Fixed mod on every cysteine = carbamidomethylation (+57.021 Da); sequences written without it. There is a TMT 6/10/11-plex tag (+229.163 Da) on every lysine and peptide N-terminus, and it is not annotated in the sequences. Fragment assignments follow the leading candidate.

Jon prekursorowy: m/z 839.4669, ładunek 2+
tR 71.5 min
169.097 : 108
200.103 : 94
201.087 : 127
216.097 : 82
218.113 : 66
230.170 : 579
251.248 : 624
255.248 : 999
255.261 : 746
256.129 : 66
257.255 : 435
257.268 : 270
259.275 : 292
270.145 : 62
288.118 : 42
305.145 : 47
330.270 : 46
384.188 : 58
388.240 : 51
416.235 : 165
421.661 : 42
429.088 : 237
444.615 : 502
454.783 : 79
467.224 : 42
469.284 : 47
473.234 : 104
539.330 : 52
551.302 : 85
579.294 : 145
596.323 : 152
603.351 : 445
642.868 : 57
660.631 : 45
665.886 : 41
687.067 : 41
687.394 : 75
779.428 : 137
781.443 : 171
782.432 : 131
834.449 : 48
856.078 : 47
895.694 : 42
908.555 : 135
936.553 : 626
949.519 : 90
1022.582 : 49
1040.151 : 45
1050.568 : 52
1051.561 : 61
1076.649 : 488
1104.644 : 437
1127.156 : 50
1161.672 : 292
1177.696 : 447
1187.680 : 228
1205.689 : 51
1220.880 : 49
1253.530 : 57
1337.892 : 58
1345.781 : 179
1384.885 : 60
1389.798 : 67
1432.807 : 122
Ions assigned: {"218.113": "y2", "305.145": "y3", "473.234": "y5", "416.235": "b2", "579.294": "b3", "936.553": "b4", "1104.644": "b6", "1205.689": "b7", "603.351": "b7++", "687.394": "b9++", "200.103": "y2-H2O", "201.087": "y2-NH3", "288.118": "y3-NH3", "1187.680": "b7-H2O", "642.868": "b8-H2O++", "388.240": "a2", "551.302": "a3", "908.555": "a4", "1076.649": "a6", "1177.696": "a7", "256.129": "int(PAS)", "270.145": "int(PAT)", "384.188": "int(PASQ)", "230.170": "intact tag"}
Peptide candidates: {"GEYKPATPASQA": "confident, 99%"}
Mods: only the fixed ones
Calculated monoisotopic mass: 1676.9139 Da
Precursor error: +3.2 ppm
Intensity explained: 41%
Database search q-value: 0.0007
Neutral mass: 1676.919 Da

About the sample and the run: The sample is from Cyprinodon variegatus. Experimental condition: run type: fraction series; material: liver; sex: male; TMT mix: 5 ethinyl estradiol 100 ng/L pools and 5 solvent control (DMSO) pools; time: 7 days exposure. Digestion: trypsin. Analysis was carried out on LTQ Orbitrap Elite.